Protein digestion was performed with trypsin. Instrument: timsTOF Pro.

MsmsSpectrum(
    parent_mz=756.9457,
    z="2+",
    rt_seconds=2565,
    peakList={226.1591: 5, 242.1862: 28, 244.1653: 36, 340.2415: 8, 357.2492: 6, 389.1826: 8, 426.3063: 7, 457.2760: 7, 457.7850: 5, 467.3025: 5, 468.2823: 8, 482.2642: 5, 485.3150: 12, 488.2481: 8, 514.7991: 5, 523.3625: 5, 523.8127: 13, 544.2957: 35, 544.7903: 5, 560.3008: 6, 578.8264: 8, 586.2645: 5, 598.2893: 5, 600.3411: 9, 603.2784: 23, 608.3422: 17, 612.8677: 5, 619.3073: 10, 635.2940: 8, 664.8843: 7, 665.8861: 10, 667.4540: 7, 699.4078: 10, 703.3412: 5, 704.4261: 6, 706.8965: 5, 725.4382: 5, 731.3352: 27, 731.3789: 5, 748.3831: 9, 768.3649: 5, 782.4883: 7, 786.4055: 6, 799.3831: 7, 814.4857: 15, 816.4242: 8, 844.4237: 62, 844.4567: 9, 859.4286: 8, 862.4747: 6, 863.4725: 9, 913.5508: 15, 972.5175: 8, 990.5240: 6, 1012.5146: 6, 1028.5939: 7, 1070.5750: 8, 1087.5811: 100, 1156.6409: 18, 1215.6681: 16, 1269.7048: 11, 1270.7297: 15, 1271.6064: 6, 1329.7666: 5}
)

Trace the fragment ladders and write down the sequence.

For the precursor at m/z 756.9457 in charge state 2+, the neutral mass is 1511.877 Da.

y fragments, read from the C-terminus, starting with one water and one proton (19.018):
y2 244.1653: +225.1475 = possibly K + P (order not shown)
y3 357.2492: +113.0839 = L/I
y4 485.3150: +128.0658 = Q
y5 600.3411: +115.0261 = D
y6 699.4078: +99.0667 = V
y7 862.4747: +163.0669 = Y
y8 990.5240: +128.0493 = Q
y9 1087.5811: +97.0571 = P
y10 1215.6681: +128.0870 = K
Spacing between the final y ion and MH+: 297.22 = a gap, not read here

For the b series, read from the N-terminus and start from a proton (1.007):
b? 426.3063: +425.2990 = a gap, not read here
b? 523.3625: +97.0562 = P
b? 814.4857: +291.1232 = possibly Q + Y (order not shown)
b? 913.5508: +99.0651 = V
b? 1028.5939: +115.0431 = D
b? 1156.6409: +128.0470 = Q
Gap between the last b ion and the whole peptide (MH+, less water): 338.23 = a gap, not read here

Combined: {297.22}KPQYVDQL{225.1475}. These steps give only the mass of each gap. Read L as L or I.

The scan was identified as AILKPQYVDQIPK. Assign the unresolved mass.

AIL weighs 297.205, for the gap of 297.22.
PK weighs 225.148, for the gap of 225.1475.
Whole peptide: calculated 1511.871 Da, measured 1511.877.

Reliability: near certain
Ion assignments:
242.1862: int LK
244.1653: y2
357.2492: y3
389.1826: int PQY
426.3063: b4
457.2760: b8(2+)
467.3025: y4-18
468.2823: y4-17
485.3150: y4
514.7991: b9(2+)
523.3625: b5
544.2957: y9(2+)
578.8264: b10(2+)
600.3411: y5
603.2784: int PQYVD
608.3422: y10(2+)
664.8843: y11(2+)
699.4078: y6
731.3352: int PQYVDQ
814.4857: b7
844.4567: y7-18
862.4747: y7
913.5508: b8
972.5175: y8-18
990.5240: y8
1028.5939: b9
1087.5811: y9
1156.6409: b10
1215.6681: y10
1269.7048: b11